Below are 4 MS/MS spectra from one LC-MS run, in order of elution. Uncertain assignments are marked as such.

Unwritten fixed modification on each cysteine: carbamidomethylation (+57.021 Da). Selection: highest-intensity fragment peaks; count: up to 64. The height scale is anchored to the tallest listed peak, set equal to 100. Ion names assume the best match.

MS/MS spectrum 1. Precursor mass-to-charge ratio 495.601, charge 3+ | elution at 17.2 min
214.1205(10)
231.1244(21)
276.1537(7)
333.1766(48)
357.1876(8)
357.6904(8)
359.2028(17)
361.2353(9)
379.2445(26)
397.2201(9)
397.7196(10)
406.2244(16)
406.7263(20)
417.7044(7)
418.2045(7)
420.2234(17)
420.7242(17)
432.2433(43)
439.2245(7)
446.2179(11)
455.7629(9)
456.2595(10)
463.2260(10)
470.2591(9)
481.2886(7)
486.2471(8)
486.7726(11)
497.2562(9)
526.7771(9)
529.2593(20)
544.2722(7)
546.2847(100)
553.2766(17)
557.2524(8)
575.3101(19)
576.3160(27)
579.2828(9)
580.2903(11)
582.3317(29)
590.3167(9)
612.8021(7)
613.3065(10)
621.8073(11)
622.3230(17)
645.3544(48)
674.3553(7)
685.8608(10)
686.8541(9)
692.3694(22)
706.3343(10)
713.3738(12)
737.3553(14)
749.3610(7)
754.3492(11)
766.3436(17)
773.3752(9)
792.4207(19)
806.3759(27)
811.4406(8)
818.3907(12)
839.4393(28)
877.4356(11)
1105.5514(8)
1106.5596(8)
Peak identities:
276.15,y2
333.18,y3
361.24,b3-H2O
379.24,b3
420.22,b7²⁺
420.72,b7²⁺ M+1
432.24,y4
526.78,b9²⁺
529.26,y5-NH3
544.27,y10-H2O²⁺
546.28,y5
553.28,y10²⁺
576.32,b10²⁺
612.80,y11-H2O²⁺
613.31,y11-H2O²⁺ M+1
621.81,y11²⁺
645.35,y6
674.36,b6-H2O
685.86,y12²⁺
692.37,b6
792.42,y7
811.44,a7
839.44,b7
1105.55,y10
1106.56,y10 M+1
Candidate: IKHPSEFVNVGEK via the M+1 peak (probable)
Formula: C67H106N18O20; Residues the ladder does not order: P4-E6, E12-K13

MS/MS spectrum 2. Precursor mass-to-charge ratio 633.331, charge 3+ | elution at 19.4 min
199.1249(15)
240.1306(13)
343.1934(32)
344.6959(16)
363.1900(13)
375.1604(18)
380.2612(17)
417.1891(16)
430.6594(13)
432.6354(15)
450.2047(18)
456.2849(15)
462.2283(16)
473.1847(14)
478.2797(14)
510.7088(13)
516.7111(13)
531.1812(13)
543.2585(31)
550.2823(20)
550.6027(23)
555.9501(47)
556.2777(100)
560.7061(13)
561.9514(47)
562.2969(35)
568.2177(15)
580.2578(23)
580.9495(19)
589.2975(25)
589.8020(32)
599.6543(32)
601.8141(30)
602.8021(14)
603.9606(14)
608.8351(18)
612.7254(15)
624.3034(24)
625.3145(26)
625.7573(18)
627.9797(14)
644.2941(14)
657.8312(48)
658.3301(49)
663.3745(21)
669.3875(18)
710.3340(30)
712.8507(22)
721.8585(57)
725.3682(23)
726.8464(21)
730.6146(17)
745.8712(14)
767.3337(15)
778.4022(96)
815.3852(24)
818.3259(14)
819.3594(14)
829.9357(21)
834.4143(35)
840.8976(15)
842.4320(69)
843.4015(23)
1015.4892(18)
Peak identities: no ion series assigned
Candidate: unassigned

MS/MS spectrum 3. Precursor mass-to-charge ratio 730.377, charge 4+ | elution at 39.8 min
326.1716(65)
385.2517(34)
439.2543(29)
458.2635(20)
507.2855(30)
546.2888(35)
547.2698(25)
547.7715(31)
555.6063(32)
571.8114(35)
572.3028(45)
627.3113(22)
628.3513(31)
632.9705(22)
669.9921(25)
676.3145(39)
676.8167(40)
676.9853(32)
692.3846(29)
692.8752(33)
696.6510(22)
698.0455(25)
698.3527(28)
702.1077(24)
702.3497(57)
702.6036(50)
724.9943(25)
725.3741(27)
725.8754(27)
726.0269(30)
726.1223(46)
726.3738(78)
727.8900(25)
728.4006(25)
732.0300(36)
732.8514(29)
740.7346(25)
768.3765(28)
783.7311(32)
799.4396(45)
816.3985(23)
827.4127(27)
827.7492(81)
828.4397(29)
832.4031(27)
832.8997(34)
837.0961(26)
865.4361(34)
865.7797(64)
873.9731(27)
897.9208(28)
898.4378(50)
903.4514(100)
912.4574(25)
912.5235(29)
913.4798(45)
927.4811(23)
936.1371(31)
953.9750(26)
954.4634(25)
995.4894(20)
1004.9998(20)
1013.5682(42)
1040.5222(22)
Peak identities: no ion series assigned
Candidate: unknown

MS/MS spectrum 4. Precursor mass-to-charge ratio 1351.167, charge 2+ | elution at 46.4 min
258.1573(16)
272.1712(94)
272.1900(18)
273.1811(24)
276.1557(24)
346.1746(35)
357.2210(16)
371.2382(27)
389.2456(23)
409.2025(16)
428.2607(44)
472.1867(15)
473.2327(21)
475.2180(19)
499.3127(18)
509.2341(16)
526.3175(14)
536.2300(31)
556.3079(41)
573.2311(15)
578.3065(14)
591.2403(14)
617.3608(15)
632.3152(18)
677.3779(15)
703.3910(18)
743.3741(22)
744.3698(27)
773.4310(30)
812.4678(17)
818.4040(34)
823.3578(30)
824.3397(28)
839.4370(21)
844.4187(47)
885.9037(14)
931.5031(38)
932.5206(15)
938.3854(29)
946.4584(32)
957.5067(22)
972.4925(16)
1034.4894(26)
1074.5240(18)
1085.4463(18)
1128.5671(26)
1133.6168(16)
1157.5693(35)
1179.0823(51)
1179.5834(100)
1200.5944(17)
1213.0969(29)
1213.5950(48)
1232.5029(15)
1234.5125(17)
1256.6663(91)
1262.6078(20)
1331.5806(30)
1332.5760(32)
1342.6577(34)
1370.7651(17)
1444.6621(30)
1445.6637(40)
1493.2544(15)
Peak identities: no ion series assigned
Candidate: no confident match
Several fragments fit a peptide of similar m/z: YLSGDTDADFFVLPDIGTEIAAIEK, 2+, precursor 1350.66. Ions: y2 276.16, y9 931.50, b10 1085.45, b11 1232.50, y12 1256.67, b12 1331.58, b13 1444.66

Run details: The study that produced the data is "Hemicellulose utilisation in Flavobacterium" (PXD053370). Organism(s): Flavobacterium sp. F52. Cleavage enzyme: trypsin. Instrument for these spectra: Orbitrap Fusion.